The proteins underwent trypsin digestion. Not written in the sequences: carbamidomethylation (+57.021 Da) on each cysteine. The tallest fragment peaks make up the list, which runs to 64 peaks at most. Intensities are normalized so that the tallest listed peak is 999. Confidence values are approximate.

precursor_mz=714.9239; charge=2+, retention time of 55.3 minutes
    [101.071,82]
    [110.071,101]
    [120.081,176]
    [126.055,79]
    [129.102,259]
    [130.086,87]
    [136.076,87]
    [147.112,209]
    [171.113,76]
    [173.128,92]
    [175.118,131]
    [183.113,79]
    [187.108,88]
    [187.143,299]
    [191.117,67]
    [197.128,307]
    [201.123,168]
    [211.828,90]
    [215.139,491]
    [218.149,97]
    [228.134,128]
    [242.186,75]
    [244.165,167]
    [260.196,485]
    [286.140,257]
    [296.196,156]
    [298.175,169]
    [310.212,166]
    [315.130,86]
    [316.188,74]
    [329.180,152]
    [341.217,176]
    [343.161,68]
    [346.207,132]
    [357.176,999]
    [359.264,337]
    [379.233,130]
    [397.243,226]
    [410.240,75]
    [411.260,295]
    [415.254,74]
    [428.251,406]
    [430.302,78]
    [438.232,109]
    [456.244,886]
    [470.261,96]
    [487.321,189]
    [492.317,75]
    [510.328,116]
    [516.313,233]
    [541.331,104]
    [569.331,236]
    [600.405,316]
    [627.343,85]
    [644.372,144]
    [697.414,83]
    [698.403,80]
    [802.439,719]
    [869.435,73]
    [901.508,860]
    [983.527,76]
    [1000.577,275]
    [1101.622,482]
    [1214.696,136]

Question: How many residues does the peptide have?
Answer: 14 residues.

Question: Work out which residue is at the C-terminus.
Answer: It is lysine (K).

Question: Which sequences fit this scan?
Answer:
  ITITVVSAQGLQAK | 99%

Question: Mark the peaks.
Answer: 101.071 imm Q | 129.102 y1-H2O | 130.086 y1-NH3 | 147.112 y1 | 171.113 GL internal | 187.108 VS internal | 187.143 a2 | 197.128 b2-H2O | 201.123 y2-NH3 | 215.139 b2 | 218.149 y2 | 298.175 TIT-H2O internal | 310.212 b3-H2O | 316.188 TIT internal | 329.180 y3-NH3 | 346.207 y3 | 411.260 b4-H2O | 415.254 TITV internal | 510.328 b5-H2O | 516.313 y5 | 627.343 y6-NH3 | 644.372 y6 | 802.439 y8 | 901.508 y9 | 1000.577 y10 | 1101.622 y11

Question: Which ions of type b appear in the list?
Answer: b2.

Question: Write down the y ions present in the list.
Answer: y1, y2, y3, y5, y6, y8, y9, y10 and y11.

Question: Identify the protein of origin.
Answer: Protein unc-13 homolog C (Unc13c, Q8K0T7, Mus musculus), residues 1218 to 1231 (shared; other genes: 1).

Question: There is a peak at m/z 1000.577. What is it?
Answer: m/z: 1000.577 | Ion: y10 | Description: the last 10 residues (VVSAQGLQAK), charge 1+